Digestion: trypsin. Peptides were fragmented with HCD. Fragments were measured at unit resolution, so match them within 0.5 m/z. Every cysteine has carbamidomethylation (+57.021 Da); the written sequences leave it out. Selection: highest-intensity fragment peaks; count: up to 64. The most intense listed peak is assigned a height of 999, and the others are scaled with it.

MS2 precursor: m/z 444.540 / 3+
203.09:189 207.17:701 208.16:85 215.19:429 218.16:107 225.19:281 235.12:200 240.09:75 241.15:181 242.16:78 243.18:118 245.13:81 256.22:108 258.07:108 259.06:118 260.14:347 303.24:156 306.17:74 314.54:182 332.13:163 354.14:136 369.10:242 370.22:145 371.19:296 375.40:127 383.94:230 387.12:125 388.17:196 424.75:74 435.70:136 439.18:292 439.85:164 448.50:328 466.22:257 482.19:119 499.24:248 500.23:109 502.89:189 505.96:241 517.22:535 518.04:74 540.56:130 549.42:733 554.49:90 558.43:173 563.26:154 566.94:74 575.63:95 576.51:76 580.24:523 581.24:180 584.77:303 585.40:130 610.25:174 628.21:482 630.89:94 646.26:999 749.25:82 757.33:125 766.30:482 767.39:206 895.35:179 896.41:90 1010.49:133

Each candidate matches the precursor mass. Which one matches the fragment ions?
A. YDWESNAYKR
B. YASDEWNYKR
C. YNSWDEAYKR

YASDEWNYKR, labeled B. Matched b and y ion counts: 3 for A, 12 for B and 3 for C.

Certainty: very high
Ion assignments: 207.17 a2, 235.12 b2, 303.24 y2, 383.94 y5++, 424.75 b7-H2O++, 448.50 y6++, 466.22 y3, 505.96 y7++, 549.42 y8++, 563.26 y4-NH3, 580.24 y4, 581.24 y4 isotope, 584.77 y9++, 766.30 y5, 767.39 y5 isotope, 895.35 y6, 896.41 y6 isotope, 1010.49 y7